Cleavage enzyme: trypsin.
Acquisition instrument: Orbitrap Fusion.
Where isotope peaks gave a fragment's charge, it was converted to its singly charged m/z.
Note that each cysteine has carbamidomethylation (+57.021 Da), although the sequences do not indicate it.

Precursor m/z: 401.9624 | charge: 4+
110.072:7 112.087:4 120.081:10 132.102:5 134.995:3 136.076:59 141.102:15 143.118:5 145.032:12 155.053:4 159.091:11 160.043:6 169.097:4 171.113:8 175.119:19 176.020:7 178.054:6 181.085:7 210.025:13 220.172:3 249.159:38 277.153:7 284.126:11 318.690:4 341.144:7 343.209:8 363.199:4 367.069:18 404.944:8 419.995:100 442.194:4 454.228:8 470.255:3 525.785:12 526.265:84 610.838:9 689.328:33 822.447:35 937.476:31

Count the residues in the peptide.
It contains 14 residues.

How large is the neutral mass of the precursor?
(m/z − 1.00728) × 4 = 1603.820 Da.

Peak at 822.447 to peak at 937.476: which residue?
Gap of 115.029 observed, consistent with residue mass 115.027 for aspartate (D).

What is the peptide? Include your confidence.
TPADGLLDWHRPAR [99%]

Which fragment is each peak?
175.119 (y1), 343.209 (y3), 318.690 (y5^2+), 822.447 (y6), 937.476 (y7), 525.785 (y8^2+), 610.838 (y10^2+), 442.194 (b5), 171.113 (a2), 284.126 (internal PAD), 341.144 (internal PADG), 454.228 (internal PADGL), 110.072 (immonium H), 112.087 (immonium R-NH3), 159.091 (immonium W)

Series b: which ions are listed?
b5.

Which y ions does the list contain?
y1, y3, y5, y6, y7, y8 and y10.

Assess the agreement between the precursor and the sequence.
Since the calculated m/z is 401.9628, the error works out to -0.9 ppm.